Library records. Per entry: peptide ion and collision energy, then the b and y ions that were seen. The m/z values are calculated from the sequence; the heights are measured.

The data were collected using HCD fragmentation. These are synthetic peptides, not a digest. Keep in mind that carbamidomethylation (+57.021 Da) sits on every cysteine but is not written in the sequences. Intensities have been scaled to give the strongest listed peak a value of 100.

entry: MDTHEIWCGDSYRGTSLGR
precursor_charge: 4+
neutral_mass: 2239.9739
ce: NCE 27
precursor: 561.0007
mzs: [175.119, 247.075, 307.616, 364.158, 443.539, 455.249, 457.197, 485.181, 498.765, 505.565, 533.304, 537.213, 543.260, 556.278, 584.789, 590.326, 614.224, 631.960, 664.804, 665.643, 703.985, 727.308, 757.844, 814.386, 878.907, 913.387]
intensities: [2.0, 2.0, 3.0, 2.0, 12.0, 2.0, 9.0, 2.0, 22.0, 4.0, 2.0, 5.0, 2.0, 19.0, 100.0, 2.0, 16.0, 6.0, 83.0, 8.0, 38.0, 32.0, 25.0, 6.0, 9.0, 8.0]
assignment: ["y1", "b2", "b5++", "b6++", "y12+++", "y8++", "b7++", "b4", "y9++", "y13+++", "y5", "b8++", "y14+++", "y10++", "y11++", "y6", "b5", "y16+++", "y12++", "y17+++", "y18+++", "b6", "y13++", "y14++", "y15++", "b7"]

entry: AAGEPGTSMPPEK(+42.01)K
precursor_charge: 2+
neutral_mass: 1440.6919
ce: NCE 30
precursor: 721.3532
mzs: [143.081, 147.113, 200.103, 317.218, 329.146, 426.198, 543.314, 557.284, 584.267, 640.366, 671.299, 771.407, 802.340, 858.439, 959.487, 1016.508, 1113.561, 1299.625]
intensities: [11.0, 4.0, 21.0, 9.0, 17.0, 2.0, 8.0, 86.0, 2.0, 100.0, 2.0, 13.0, 5.0, 13.0, 7.0, 12.0, 83.0, 2.0]
assignment: ["b2", "y1", "b3", "y2", "b4", "b5", "y4", "y10++", "b7", "y5", "b8", "y6", "b9", "y7", "y8", "y9", "y10", "y12"]

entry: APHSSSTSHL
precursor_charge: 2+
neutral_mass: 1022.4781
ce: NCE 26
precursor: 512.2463
mzs: [132.102, 169.097, 269.161, 306.156, 428.201, 446.699, 476.728, 544.273, 631.305, 718.337, 755.332, 855.396, 892.391]
intensities: [4.2, 4.2, 4.2, 6.2, 100.0, 15.6, 17.7, 2.1, 7.3, 16.7, 3.1, 13.5, 4.2]
assignment: ["y1", "b2", "y2", "b3", "y8++", "b9++", "y9++", "y5", "y6", "y7", "b8", "y8", "b9"]